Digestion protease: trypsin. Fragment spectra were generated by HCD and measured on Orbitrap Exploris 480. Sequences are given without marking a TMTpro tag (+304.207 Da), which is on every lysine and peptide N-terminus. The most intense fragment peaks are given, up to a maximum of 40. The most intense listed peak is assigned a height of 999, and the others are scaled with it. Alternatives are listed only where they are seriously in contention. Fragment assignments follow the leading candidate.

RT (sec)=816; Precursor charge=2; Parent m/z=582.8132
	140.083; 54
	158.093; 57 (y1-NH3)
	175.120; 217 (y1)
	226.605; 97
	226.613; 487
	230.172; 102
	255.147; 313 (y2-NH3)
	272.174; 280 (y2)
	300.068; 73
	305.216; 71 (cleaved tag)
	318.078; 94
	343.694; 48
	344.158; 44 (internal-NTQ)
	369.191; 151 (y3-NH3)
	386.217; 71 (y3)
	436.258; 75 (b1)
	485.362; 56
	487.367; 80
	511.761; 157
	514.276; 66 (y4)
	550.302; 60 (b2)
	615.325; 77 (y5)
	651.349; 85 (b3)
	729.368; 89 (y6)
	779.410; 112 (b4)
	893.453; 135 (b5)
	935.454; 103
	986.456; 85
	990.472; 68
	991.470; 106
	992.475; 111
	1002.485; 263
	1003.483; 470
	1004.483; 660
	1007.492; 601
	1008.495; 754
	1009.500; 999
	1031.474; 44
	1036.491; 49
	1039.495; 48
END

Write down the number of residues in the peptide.
It contains 7 residues.

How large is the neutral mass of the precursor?
The neutral mass is 1163.612 Da, from (m/z − 1.00728) × 2.

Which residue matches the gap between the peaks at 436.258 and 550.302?
A difference of 114.044 is observed; it matches asparagine (N), residue mass 114.043.

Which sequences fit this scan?
MNTQNPR
Estimated confidence: almost certain

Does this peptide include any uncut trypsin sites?
Missed cleavages: none.